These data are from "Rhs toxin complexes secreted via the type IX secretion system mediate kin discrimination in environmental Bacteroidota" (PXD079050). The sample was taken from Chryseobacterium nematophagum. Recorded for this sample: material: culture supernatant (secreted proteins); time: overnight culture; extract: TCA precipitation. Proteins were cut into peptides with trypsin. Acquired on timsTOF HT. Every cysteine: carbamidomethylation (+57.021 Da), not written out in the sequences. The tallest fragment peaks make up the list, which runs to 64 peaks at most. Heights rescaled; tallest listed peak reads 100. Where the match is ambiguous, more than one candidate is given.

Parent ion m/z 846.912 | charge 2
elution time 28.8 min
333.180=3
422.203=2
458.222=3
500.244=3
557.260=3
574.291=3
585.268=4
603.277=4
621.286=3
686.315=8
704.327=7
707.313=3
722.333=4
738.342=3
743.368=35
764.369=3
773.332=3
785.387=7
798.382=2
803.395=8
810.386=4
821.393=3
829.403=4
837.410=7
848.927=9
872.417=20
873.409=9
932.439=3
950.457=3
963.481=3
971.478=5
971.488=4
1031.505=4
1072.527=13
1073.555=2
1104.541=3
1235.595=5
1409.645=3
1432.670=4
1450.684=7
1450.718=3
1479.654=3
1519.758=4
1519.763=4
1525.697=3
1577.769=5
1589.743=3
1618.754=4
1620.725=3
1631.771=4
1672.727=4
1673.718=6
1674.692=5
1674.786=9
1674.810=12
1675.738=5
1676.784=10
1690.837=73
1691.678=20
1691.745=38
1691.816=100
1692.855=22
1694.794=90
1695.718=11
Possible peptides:
1. ELGGTYTVEPAQNGEK | 90%
Modified residues: none
Molecular formula: C72H113N19O28
Backbone bonds with an ion: 7 of 15
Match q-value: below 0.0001
Residues the ladder does not order: E1-L2, G3-T5, P10-N13, G14-K16
Peaks accounted for:
333.180=3 <y3>
422.203=2 <?>
458.222=3 <b5>
500.244=3 <?>
557.260=3 <y5-H2O>
574.291=3 <?>
585.268=4 <?>
603.277=4 <b6-H2O>
621.286=3 <b6>
686.315=8 <?>
704.327=7 <b7-H2O>
707.313=3 <?>
722.333=4 <b7>
738.342=3 <?>
743.368=35 <y7>
764.369=3 <?>
773.332=3 <?>
785.387=7 <?>
798.382=2 <?>
803.395=8 <b8-H2O>
810.386=4 <?>
821.393=3 <b8>
829.403=4 <?>
837.410=7 <?>
848.927=9 <?>
872.417=20 <y8>
873.409=9 <?>
932.439=3 <b9-H2O>
950.457=3 <b9>
963.481=3 <?>
971.478=5 <y9>
971.488=4 <?>
1031.505=4 <?>
1072.527=13 <y10>
1073.555=2 <?>
1104.541=3 <?>
1235.595=5 <y11>
1409.645=3 <?>
1432.670=4 <y14-H2O>
1450.684=7 <y14>
1450.718=3 <?>
1479.654=3 <?>
1519.758=4 <?>
1519.763=4 <?>
1525.697=3 <?>
1577.769=5 <?>
1589.743=3 <?>
1618.754=4 <?>
1620.725=3 <?>
1631.771=4 <?>
1672.727=4 <?>
1673.718=6 <?>
1674.692=5 <?>
1674.786=9 <?>
1674.810=12 <?>
1675.738=5 <?>
1676.784=10 <?>
1690.837=73 <?>
1691.678=20 <?>
1691.745=38 <?>
1691.816=100 <?>
1692.855=22 <?>
1694.794=90 <?>
1695.718=11 <?>